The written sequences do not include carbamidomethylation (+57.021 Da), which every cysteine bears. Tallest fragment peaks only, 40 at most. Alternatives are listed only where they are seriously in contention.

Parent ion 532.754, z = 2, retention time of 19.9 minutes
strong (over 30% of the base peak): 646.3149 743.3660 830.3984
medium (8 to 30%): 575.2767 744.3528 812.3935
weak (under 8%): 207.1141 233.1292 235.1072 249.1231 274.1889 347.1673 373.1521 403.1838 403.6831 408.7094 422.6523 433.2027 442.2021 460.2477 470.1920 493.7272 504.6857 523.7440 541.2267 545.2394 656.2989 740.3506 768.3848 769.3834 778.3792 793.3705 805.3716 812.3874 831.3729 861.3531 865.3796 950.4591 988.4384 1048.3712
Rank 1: SFSPADGEVR, 99%
Mods: none
Formula: C45H69N13O17
Monoisotopic mass: 1063.4934 Da
Share of listed intensity explained: 67%
Bond coverage: 6 of 9
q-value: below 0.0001
Source protein: histidine kinase (chvG, A0A0H3C4S8)
Taxon: Caulobacter vibrioides
Observed mass: 1063.493 Da
Peak identities:
a2: 207.1141
b2: 235.1072
y2: 274.1889
y4: 460.2477
precursor-H2O++: 523.7440
y5: 575.2767
y6: 646.3149
y7: 743.3660
y8-H2O: 812.3874
y8: 830.3984

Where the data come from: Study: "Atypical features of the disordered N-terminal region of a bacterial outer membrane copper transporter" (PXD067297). The sample under study is from Caulobacter vibrioides NA1000. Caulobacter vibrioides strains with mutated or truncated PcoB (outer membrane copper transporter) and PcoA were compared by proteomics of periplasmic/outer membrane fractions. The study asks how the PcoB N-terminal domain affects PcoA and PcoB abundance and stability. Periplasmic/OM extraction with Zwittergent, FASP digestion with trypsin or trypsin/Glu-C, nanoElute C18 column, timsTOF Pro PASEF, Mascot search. Sample conditions: strain: NA1000; medium: PYE. Digest: trypsin. The instrument was timsTOF Pro.